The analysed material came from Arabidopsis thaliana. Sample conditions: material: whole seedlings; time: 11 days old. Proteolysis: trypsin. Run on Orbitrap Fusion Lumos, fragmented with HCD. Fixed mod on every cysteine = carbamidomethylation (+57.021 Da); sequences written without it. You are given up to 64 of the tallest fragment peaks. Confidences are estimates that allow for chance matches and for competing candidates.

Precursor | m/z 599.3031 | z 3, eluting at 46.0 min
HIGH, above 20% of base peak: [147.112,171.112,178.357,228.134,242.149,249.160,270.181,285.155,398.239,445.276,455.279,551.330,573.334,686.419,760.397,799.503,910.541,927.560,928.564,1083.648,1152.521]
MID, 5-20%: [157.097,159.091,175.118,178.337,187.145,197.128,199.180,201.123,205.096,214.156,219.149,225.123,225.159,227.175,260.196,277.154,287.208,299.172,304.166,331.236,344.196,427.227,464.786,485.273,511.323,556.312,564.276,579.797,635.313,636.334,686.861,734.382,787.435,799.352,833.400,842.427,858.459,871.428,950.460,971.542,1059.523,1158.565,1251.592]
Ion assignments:
| m/z | ion |
|---|---|
| 147.112 | y1 |
| 214.156 | a2 |
| 225.123 | b2-NH3 |
| 242.149 | b2 |
| 299.172 | b3 |
| 833.400 | y14-NH3^2+ |
| 950.460 | y7 |
| 1152.521 | y9 |
| 1251.592 | y10 |
Best hit: IQGFVVSDFYDKYSK
Match probability: 0.90
Next best: none in contention
Mods: none | Chemical formula: C85H122N18O25 | Precursor mass error: +2.6 ppm | Backbone bonds with an ion: 6 of 14 | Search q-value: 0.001 | Residues the ladder does not order: I1-Q2, F4-V5, S7-D8, F9-S14
Looks chimeric with: IGVQIIQNALK/2 at m/z 598.87, with b2 171.112, y2 260.196, b3 270.181, y3 331.236, b4 398.239, y4 445.276, b5 511.323, y5 573.334, y6 686.419, y7 799.503, y8 927.560, y10 1083.648